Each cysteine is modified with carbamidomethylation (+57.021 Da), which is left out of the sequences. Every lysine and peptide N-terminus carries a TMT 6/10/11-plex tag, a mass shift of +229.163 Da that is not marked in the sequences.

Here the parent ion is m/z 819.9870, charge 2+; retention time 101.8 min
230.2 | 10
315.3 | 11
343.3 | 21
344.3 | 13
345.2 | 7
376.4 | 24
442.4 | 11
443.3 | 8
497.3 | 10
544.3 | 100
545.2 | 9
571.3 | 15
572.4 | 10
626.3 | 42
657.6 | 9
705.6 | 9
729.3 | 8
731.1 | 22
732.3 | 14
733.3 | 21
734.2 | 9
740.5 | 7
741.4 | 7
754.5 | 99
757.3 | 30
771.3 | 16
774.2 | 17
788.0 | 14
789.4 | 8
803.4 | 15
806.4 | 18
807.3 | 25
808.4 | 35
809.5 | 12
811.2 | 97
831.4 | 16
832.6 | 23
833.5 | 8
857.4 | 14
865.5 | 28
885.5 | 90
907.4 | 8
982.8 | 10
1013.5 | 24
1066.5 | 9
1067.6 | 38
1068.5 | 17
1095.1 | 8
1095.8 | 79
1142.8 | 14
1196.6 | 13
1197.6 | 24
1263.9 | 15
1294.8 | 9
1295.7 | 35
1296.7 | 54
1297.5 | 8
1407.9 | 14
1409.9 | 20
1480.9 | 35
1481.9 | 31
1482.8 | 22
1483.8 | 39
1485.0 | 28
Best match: GPIEMQPLPAK
Reliability: high
Modified residues: only the fixed ones; Theoretical neutral mass: 1637.9580 Da; Bonds covered: 7 of 10; Source protein: Uncharacterized protein (PAPYR_1803, A0ABQ8URB5); Location: 1357-1367; Neutral mass: 1637.959 Da; Residues the ladder does not order: G1-I3, P9-A10
Fragment ions: 376.4 -> y1 | 497.3 -> b3 | 544.3 -> y3 | 545.2 -> y3 isotope | 626.3 -> b4 | 657.6 -> y4 | 729.3 -> a5 | 740.5 -> b5-NH3 | 754.5 -> y5 | 757.3 -> b5 | 811.2 -> prec-H2O++ | 857.4 -> a6 | 865.5 -> y6-NH3 | 885.5 -> b6 | 1013.5 -> y7 | 1142.8 -> y8

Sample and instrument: Organism(s): Paratrimastix pyriformis. The study maps the subcellular proteome of the free-living anaerobic flagellate Paratrimastix pyriformis, which has reduced mitochondria, using LOPIT. Differential centrifugation fractions were TMT-labelled, pooled into one multiplex and split into high-pH reversed-phase fractions, to assign proteins to organelles including those of one-carbon folate metabolism. Enzyme used for proteolysis: trypsin. Fragmentation was carried out by CID, with Orbitrap Fusion as the instrument. Expect fragment mass errors of up to 0.5 m/z.